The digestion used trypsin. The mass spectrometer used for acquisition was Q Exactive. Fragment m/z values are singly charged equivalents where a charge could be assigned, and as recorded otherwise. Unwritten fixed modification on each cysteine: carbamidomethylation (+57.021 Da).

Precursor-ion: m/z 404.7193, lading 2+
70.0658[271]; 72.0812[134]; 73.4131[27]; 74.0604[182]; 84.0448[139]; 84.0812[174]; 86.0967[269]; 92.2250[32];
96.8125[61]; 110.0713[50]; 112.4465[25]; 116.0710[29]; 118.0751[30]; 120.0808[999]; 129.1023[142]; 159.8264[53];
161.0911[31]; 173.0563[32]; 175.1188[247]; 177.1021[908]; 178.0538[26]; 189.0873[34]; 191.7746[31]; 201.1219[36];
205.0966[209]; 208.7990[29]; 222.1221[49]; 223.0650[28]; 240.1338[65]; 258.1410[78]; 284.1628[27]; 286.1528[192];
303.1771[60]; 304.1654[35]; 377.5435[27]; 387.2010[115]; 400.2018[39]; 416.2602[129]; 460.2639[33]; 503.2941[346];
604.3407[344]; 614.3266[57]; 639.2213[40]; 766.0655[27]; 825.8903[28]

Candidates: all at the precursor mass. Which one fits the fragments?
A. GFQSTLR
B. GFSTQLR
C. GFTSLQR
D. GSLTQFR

The answer is C.

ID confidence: 0.85
Alternatives: FGSTLQR (0.10)
Identified fragments (first sequence): imm T 74.0604, imm Q-NH3 84.0448, imm L/I 86.0967, imm F 120.0808, int. TS-CO 161.0911, y1 175.1188, a2 177.1021, int. TS 189.0873, int. SL 201.1219, b2 205.0966, y2-NH3 286.1528, y2 303.1771, y3 416.2602, y4 503.2941, y5 604.3407